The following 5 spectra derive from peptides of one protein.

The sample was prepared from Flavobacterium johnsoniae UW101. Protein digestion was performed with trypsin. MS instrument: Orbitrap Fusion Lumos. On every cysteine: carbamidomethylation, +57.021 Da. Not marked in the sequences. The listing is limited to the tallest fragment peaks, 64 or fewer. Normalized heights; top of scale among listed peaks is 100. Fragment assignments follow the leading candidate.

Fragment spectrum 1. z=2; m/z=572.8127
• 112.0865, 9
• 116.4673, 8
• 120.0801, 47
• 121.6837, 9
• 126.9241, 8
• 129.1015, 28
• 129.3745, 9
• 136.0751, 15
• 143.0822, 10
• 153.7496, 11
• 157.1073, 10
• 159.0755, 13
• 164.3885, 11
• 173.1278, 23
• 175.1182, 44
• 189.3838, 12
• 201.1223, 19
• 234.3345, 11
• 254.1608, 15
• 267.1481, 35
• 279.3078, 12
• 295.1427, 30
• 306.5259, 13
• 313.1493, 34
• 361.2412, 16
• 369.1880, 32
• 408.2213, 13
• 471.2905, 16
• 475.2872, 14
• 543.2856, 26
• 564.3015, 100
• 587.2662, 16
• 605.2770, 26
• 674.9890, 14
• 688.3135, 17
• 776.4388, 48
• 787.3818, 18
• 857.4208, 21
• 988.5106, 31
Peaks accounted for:
175.1182,y1 +R
776.4388,y6
988.5106,y8 +PD
254.1608,b2 +RP
369.1880,b3 +D
857.4208,b7
157.1073,y1-H2O
564.3015,prec-NH3++
112.0865,imm R-NH3
120.0801,imm F
Peptide: RPDFNLNLR - high

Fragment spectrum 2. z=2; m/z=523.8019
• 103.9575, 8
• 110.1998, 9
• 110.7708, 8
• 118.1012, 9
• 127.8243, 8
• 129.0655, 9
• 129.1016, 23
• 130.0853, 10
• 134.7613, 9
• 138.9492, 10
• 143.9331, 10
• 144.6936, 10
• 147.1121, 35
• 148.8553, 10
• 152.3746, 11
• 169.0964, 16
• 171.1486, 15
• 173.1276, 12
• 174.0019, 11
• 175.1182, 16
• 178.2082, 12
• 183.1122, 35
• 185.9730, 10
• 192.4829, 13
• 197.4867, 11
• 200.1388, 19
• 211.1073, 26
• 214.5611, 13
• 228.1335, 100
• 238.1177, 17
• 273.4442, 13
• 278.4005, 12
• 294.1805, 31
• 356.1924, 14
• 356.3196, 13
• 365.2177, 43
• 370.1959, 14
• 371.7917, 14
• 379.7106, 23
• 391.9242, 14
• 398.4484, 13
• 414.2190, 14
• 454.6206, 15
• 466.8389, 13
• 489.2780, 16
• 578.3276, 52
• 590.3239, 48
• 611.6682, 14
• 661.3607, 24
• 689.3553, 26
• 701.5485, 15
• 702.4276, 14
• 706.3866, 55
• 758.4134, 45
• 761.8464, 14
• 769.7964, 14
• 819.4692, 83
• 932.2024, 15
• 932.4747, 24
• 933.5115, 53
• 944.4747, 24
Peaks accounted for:
147.1121,y1 +K
294.1805,y2 +F
365.2177,y3 +A
578.3276,y5 +NV
706.3866,y6 +Q
819.4692,y7 +I
933.5115,y8 +N
228.1335,b2 +IN
129.1016,y1-H2O
130.0853,y1-NH3
689.3553,y6-NH3
211.1073,b2-NH3
200.1388,a2
356.1924,int(NIQ)
Peptide: INIQNVAFK - high

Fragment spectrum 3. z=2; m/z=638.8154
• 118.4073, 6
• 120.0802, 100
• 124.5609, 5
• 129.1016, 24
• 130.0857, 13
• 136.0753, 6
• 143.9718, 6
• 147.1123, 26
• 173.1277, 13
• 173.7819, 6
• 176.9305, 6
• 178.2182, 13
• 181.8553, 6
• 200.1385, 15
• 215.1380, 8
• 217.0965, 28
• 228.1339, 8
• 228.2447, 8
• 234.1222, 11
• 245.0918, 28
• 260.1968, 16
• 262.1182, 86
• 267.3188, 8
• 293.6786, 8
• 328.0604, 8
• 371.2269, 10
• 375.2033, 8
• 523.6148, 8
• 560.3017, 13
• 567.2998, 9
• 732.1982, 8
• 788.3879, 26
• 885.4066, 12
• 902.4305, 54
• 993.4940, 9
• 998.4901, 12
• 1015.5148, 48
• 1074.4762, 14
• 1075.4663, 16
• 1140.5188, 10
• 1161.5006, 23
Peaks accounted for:
147.1123,y1 +K
260.1968,y2 +L
560.3017,y5 +GNE
788.3879,y7 +NN
902.4305,y8 +N
1015.5148,y9 +L
262.1182,b2 +FN
375.2033,b3 +L
129.1016,y1-H2O
130.0857,y1-NH3
371.2269,y3-H2O
885.4066,y8-NH3
998.4901,y9-NH3
245.0918,b2-NH3
234.1222,a2
200.1385,int(NL-CO)
228.1339,int(NL)
120.0802,imm F
Peptide: FNLNNNGNELK - high

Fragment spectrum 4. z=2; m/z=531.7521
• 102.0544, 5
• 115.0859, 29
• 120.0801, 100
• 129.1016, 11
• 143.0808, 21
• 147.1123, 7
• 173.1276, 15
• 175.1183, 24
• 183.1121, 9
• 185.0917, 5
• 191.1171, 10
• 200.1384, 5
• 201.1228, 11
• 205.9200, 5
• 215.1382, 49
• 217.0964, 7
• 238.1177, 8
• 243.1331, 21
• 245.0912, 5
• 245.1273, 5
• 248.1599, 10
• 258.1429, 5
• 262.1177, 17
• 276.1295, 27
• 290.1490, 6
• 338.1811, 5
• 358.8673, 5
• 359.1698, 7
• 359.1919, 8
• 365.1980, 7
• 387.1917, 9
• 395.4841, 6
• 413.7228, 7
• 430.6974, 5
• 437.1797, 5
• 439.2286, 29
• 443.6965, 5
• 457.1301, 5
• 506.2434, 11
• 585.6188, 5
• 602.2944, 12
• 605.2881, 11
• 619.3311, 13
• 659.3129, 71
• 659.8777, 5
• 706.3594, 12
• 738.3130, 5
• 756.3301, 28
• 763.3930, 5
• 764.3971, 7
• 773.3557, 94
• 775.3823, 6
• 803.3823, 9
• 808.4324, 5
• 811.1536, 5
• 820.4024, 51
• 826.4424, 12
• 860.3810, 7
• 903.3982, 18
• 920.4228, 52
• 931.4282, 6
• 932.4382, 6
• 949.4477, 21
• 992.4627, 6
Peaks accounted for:
175.1183,y1 +R
338.1811,y2 +Y
439.2286,y3 +T
602.2944,y4 +Y
659.3129,y5 +G
773.3557,y6 +N
920.4228,y7 +F
143.0808,b2 +AA
290.1490,b3 +F
756.3301,y6-NH3
903.3982,y7-NH3
115.0859,a2
262.1177,int(FN)
120.0801,imm F
Peptide: AAFNGYTYR - high

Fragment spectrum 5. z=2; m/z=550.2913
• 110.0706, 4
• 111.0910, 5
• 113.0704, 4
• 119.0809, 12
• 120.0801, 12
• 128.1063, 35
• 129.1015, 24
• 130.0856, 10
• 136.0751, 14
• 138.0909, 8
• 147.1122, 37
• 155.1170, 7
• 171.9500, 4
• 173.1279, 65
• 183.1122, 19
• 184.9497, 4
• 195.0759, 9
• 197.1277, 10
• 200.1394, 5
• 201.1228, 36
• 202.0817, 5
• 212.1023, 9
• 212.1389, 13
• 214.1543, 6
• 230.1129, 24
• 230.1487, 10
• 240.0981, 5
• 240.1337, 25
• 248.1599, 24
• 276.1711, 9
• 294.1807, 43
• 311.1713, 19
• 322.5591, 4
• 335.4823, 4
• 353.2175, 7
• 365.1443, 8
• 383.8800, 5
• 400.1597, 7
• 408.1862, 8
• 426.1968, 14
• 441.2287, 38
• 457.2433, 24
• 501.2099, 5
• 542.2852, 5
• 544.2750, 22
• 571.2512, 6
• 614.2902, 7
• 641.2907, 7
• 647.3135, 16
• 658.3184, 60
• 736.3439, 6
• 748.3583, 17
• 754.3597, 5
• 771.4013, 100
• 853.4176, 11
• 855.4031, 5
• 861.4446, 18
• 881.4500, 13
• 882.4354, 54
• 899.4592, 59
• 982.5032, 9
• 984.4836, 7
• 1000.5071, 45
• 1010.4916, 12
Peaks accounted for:
147.1122,y1 +K
294.1807,y2 +F
457.2433,y3 +Y
544.2750,y4 +S
658.3184,y5 +N
771.4013,y6 +L
899.4592,y7 +Q
1000.5071,y8 +T
201.1228,b2 +VT
129.1015,y1-H2O
130.0856,y1-NH3
276.1711,y2-H2O
641.2907,y5-NH3
881.4500,y7-H2O
882.4354,y7-NH3
441.2287,y7-H2O++
982.5032,y8-H2O
183.1122,b2-H2O
311.1713,b3-H2O
173.1279,a2
202.0817,int(NS)
212.1023,int(TQ-H2O)
230.1129,int(TQ)
365.1443,int(NSY)
120.0801,imm F
136.0751,imm Y
Peptide: VTQLNSYFK - high

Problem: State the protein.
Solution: Translocation and assembly module TamB C-terminal domain-containing protein (Fjoh_1899, A5FIP0).